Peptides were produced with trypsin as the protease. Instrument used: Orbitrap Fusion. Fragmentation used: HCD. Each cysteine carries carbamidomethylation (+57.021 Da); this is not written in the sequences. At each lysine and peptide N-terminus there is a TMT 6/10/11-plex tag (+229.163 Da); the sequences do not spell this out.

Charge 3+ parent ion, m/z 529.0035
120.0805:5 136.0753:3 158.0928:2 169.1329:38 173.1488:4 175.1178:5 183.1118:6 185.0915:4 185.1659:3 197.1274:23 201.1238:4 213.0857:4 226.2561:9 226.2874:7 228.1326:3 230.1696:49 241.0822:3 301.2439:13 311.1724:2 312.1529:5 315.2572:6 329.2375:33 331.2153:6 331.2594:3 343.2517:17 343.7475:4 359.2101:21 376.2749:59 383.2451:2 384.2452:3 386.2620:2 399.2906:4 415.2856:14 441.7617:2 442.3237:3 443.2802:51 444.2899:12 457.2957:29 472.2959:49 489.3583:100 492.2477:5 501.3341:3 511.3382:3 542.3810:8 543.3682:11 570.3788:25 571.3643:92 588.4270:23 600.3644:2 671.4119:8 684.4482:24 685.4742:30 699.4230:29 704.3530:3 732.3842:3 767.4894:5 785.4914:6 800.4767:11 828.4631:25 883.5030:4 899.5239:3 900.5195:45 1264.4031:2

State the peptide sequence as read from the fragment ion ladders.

The precursor m/z of 529.0035 at charge 3+ translates to a neutral mass of 1583.989 Da.

y series, read from the C-terminus, beginning at water plus a proton (19.018):
y1 376.2749: +357.2571 = K(+229.16)
y2 489.3583: +113.0834 = L/I
y3 588.4270: +99.0687 = V
y4 685.4742: +97.0472 = P
Last y ion to whole peptide (MH+): 899.52 = unidentified residues

The b-ion series, read from the N-terminus, with a start of 1.007 (one proton):
b1 359.2101: +358.2028 = E with the terminal +229.16
b2 472.2959: +113.0858 = L/I
b3 571.3643: +99.0684 = V
b4 684.4482: +113.0839 = L/I
b5 785.4914: +101.0432 = T
b6 900.5195: +115.0281 = D

The matched peptide reads ELVITDPVIK and has a calculated mass of 1583.990 Da. The ladders do not distinguish L from I.

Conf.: near certain, 99%
Marked peaks: 169.1329 (int. PV-CO), 185.0915 (int. DP-CO), 197.1274 (int. PV), 213.0857 (int. DP), 230.1696 (tag ion), 312.1529 (int. DPV), 331.2153 (a1), 359.2101 (b1), 376.2749 (y1), 472.2959 (b2), 489.3583 (y2), 543.3682 (a3), 571.3643 (b3), 588.4270 (y3), 684.4482 (b4), 685.4742 (y4), 767.4894 (b5-H2O), 785.4914 (b5), 900.5195 (b6)